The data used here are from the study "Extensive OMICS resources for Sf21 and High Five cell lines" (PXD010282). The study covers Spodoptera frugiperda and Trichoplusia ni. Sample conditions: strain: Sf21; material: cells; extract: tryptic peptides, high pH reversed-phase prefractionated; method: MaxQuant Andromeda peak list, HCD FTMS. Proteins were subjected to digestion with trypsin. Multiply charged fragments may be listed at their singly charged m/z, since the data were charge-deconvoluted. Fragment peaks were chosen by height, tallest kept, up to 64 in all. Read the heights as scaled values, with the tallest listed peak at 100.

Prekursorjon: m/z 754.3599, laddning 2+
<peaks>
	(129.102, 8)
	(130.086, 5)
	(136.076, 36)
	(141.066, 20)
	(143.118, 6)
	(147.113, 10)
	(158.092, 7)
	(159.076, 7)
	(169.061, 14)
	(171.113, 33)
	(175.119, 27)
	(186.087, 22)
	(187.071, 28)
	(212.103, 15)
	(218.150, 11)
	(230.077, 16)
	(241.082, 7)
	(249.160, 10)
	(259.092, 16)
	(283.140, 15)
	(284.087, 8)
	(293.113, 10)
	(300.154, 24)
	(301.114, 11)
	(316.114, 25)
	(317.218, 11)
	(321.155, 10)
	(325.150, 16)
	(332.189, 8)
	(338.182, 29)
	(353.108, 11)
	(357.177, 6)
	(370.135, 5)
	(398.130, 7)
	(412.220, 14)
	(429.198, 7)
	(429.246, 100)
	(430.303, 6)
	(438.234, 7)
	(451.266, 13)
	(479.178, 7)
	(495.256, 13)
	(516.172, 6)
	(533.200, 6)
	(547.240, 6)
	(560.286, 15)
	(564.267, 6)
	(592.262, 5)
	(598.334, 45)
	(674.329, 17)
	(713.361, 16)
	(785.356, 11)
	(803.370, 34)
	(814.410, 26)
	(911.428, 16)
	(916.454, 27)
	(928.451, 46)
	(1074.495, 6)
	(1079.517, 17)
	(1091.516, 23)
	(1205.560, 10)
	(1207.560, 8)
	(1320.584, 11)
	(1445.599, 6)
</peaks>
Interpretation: LGEEYIENMPNAK
Estimated confidence: 0.99
Competing matches: n/a
PTMs: none; Formula: C65H102N16O23S; Theoretical neutral mass: 1506.7024 Da; Mass error: +1.9 ppm; Matched intensity: 45%; Bonds covered: 11 of 12; Observed mass: 1506.705 Da; Residues whose order the peaks leave open: L1-G2
Fragment matches: 129.10 is y1-H2O; 130.09 is y1-NH3; 136.08 is Imm-Y; 143.12 is a2; 147.11 is y1; 171.11 is b2; 218.15 is y2; 283.14 is int(PNA); 300.15 is b3; 316.11 is int(GEE); 332.19 is y3; 357.18 is int(IEN); 412.22 is y4-NH3; 429.20 is b4; 429.25 is y4; 479.18 is int(GEEY); 560.29 is y5; 564.27 is a5; 592.26 is b5; 674.33 is y6; 785.36 is y7-H2O; 803.37 is y7; 916.45 is y8; 1079.52 is y9; 1320.58 is y11-NH3